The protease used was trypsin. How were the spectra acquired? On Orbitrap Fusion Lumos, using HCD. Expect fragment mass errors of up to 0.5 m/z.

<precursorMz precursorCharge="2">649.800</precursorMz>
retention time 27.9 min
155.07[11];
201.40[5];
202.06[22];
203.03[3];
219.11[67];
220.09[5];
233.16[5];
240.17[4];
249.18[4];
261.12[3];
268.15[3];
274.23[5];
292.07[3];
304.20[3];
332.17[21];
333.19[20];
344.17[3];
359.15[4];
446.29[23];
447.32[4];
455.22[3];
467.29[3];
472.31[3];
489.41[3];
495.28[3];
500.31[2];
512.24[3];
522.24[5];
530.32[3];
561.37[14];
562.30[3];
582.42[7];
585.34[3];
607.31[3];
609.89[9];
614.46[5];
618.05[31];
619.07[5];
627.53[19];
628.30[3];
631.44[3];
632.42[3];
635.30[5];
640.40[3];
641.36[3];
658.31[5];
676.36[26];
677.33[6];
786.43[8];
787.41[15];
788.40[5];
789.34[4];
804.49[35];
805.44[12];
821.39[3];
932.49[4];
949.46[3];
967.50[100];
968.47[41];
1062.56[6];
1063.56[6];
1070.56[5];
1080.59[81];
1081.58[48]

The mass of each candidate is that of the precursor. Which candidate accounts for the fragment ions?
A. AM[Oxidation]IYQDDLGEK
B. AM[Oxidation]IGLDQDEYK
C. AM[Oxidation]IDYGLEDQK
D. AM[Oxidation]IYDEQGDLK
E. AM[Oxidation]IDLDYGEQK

A, that is, AM[Oxidation]IYQDDLGEK.

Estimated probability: 99%
Fragment matches: y8 967.50 | y9 1080.59 | b2 219.11 | y9 isotope 1081.58 | y8 isotope 968.47 | y7 804.49 | y6 676.36 | y4 446.29 | b2-NH3 202.06 | b3 332.17 | y3 333.19 | y7-NH3 787.41 | y5 561.37 | y7 isotope 805.44 | y7-H2O 786.43 | y6 isotope 677.33 | y9-H2O 1062.56 | y7-NH3 isotope 788.40 | y10^2 614.46 | y6-H2O 658.31 | y4 isotope 447.32 | y5 isotope 562.30 | a3 304.20 | a4 467.29 | b4 495.28